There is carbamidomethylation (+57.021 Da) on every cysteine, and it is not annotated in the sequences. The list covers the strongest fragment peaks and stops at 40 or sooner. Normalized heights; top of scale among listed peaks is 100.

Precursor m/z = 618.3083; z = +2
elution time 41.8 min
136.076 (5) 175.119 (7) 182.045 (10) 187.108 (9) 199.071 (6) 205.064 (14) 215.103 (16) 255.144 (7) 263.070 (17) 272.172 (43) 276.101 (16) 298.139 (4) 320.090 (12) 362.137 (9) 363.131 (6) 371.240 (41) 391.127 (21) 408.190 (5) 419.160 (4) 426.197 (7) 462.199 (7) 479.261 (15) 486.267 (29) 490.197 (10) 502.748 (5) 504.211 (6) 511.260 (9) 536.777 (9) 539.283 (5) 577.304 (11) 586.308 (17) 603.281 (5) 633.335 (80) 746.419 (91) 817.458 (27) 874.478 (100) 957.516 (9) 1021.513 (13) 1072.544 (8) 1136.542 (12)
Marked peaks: 175.12 [y1 +R], 272.17 [y2 +P], 371.24 [y3 +V], 486.27 [y4 +D], 633.34 [y5 +F], 746.42 [y6 +L], 817.46 [y7 +A], 874.48 [y8 +G], 1021.51 [y9 +M[+15.9949]], 511.26 [y9++], 1136.54 [y10 +D], 215.10 [b2 +VD], 362.14 [b3 +M[+15.9949]], 419.16 [b4 +G], 490.20 [b5 +A], 603.28 [b6 +L], 255.14 [y2-NH3], 957.52 [y9-CH4SO], 479.26 [y9-CH4SO++], 502.75 [y9-NH3++], 1072.54 [y10-CH4SO], 298.14 [b3-CH4SO], 426.20 [b5-CH4SO], 539.28 [b6-CH4SO], 187.11 [a2], 462.20 [a5], 586.31 [parent-CH4SO++], 205.06 [int(M[+15.9949]G)], 263.07 [int(DM[+15.9949])], 276.10 [int(M[+15.9949]GA)], 320.09 [int(DM[+15.9949]G)], 391.13 [int(DM[+15.9949]GA)]
Rank 1: VDM[+15.9949]GALFDVPR - 99%
Molecular formula: C54H86N14O17S; Theoretical neutral mass: 1234.6016 Da; Intensity explained: 92%; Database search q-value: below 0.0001; Order not shown by the fragments: none

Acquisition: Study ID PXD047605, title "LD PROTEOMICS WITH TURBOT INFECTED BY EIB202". The material is from Scophthalmus maximus. Proteins were proteolysed with trypsin. Instrument: Q Exactive HF (fragmentation by HCD).